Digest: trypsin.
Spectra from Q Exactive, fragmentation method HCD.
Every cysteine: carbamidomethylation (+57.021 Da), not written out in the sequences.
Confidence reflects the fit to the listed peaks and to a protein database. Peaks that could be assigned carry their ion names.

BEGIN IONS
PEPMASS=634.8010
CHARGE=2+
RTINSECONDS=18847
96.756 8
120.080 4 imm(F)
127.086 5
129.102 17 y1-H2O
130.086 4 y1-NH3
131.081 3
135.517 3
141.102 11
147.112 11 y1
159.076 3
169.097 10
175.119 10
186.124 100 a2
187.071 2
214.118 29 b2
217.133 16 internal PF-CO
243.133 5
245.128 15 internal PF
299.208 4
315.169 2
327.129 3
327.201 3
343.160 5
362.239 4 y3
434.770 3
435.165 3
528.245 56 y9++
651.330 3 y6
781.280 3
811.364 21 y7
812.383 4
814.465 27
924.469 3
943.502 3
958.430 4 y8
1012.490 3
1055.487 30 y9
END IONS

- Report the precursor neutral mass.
  1267.587 Da. Working: subtract the proton mass 1.00728 from the m/z, then multiply by 2.

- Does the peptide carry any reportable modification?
  Nope.

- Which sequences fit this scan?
  NVPFCSSDSKK
Confidence: very strong

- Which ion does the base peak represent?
  That's a2 at m/z 186.124, in other words the first 2 residues (NV), charge 1+, minus CO.

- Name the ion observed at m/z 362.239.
  m/z 362.239 = y3; the last 3 residues (SKK), charge 1+.

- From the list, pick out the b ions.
  b2.

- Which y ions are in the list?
  y1, y3, y6, y7, y8 and y9.